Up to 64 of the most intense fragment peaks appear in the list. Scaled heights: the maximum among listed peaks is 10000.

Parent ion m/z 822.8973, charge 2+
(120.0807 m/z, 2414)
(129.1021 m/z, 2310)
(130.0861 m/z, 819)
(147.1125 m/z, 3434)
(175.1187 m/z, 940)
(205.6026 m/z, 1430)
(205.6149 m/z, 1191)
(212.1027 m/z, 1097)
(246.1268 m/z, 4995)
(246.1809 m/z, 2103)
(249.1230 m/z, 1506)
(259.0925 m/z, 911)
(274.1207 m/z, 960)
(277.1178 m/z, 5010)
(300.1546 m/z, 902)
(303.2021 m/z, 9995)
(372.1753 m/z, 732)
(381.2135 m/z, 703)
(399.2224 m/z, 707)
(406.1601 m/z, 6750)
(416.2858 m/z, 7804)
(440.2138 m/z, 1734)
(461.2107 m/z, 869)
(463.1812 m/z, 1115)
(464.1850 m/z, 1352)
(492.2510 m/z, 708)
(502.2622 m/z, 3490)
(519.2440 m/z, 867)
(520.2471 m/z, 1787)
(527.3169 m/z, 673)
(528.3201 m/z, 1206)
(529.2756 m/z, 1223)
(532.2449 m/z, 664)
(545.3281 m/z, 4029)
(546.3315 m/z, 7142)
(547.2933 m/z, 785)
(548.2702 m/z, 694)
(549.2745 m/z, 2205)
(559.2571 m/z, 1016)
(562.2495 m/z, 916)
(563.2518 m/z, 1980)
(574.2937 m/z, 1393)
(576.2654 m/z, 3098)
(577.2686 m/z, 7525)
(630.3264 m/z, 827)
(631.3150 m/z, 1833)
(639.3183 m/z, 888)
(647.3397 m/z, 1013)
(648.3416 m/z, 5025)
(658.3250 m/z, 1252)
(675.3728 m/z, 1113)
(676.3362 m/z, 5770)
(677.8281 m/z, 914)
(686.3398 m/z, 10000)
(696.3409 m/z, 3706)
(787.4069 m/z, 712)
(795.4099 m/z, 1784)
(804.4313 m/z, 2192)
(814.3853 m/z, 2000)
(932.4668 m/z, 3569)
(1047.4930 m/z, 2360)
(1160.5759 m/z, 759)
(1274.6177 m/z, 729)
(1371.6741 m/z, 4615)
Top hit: C[+57.0215]LPNLDHVGHPTER
Estimated confidence: firm
Mods: carbamidomethylation on C1
Error: -2.3 ppm
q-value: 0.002
Termini: one end was not made by the enzyme
Peaks accounted for:
(120.0807 m/z, 2414) none
(129.1021 m/z, 2310) none
(130.0861 m/z, 819) none
(147.1125 m/z, 3434) none
(175.1187 m/z, 940) y1
(205.6026 m/z, 1430) none
(205.6149 m/z, 1191) none
(212.1027 m/z, 1097) none
(246.1268 m/z, 4995) a2
(246.1809 m/z, 2103) none
(249.1230 m/z, 1506) none
(259.0925 m/z, 911) none
(274.1207 m/z, 960) b2
(277.1178 m/z, 5010) none
(300.1546 m/z, 902) none
(303.2021 m/z, 9995) none
(372.1753 m/z, 732) none
(381.2135 m/z, 703) none
(399.2224 m/z, 707) none
(406.1601 m/z, 6750) none
(416.2858 m/z, 7804) none
(440.2138 m/z, 1734) internal PNLD
(461.2107 m/z, 869) none
(463.1812 m/z, 1115) none
(464.1850 m/z, 1352) none
(492.2510 m/z, 708) none
(502.2622 m/z, 3490) y4
(519.2440 m/z, 867) none
(520.2471 m/z, 1787) none
(527.3169 m/z, 673) none
(528.3201 m/z, 1206) none
(529.2756 m/z, 1223) none
(532.2449 m/z, 664) none
(545.3281 m/z, 4029) none
(546.3315 m/z, 7142) none
(547.2933 m/z, 785) none
(548.2702 m/z, 694) none
(549.2745 m/z, 2205) none
(559.2571 m/z, 1016) none
(562.2495 m/z, 916) none
(563.2518 m/z, 1980) none
(574.2937 m/z, 1393) none
(576.2654 m/z, 3098) none
(577.2686 m/z, 7525) internal PNLDH
(630.3264 m/z, 827) none
(631.3150 m/z, 1833) none
(639.3183 m/z, 888) y5
(647.3397 m/z, 1013) none
(648.3416 m/z, 5025) none
(658.3250 m/z, 1252) none
(675.3728 m/z, 1113) none
(676.3362 m/z, 5770) internal PNLDHV
(677.8281 m/z, 914) y12-NH3++
(686.3398 m/z, 10000) y12++
(696.3409 m/z, 3706) y6
(787.4069 m/z, 712) none
(795.4099 m/z, 1784) y7
(804.4313 m/z, 2192) none
(814.3853 m/z, 2000) prec-NH3++
(932.4668 m/z, 3569) y8
(1047.4930 m/z, 2360) y9
(1160.5759 m/z, 759) y10
(1274.6177 m/z, 729) y11
(1371.6741 m/z, 4615) y12

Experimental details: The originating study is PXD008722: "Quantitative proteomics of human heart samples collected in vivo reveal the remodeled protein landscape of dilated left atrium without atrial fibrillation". Taxon: Homo sapiens. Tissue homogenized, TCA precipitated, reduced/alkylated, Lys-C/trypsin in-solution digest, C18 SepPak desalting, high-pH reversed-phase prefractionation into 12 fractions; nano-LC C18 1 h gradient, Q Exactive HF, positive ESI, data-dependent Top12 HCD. Recorded for this sample: material: right atrium biopsy; clinical group: mitral valve regurgitation; fraction: 9. Enzyme used for proteolysis: trypsin. Fragmentation technique: HCD.